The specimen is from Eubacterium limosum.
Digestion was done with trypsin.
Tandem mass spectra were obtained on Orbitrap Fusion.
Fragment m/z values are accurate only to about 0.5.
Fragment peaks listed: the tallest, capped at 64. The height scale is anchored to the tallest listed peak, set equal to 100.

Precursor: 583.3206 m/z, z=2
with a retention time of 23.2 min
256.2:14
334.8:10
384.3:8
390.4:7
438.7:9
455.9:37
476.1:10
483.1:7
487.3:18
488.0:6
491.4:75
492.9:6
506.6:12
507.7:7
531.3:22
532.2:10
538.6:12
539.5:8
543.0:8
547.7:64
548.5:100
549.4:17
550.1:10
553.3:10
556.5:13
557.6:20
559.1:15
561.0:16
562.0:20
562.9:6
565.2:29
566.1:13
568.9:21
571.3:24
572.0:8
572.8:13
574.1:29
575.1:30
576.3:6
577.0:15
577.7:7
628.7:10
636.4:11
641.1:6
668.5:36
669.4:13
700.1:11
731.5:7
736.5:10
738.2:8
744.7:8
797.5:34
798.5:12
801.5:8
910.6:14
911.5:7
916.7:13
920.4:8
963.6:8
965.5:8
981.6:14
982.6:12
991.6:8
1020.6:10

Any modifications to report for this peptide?
No reportable modification.

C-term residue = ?
Arginine, written R.

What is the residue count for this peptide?
10 residues long.

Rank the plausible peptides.
- AIALEHENIR	99%

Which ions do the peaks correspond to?
y4: 531.3
y5: 668.5
y5²⁺: 334.8
y6: 797.5
y7: 910.6
y7²⁺: 455.9
y8: 981.6
y8²⁺: 491.4
y9²⁺: 547.7
b3: 256.2
b9: 991.6
y3-H2O: 384.3
y6-H2O²⁺: 390.4
a7: 736.5
y8-H2O or a9: 963.6
y4 M+1: 532.2
y5 M+1: 669.4
y6 M+1: 798.5
y7 M+1: 911.5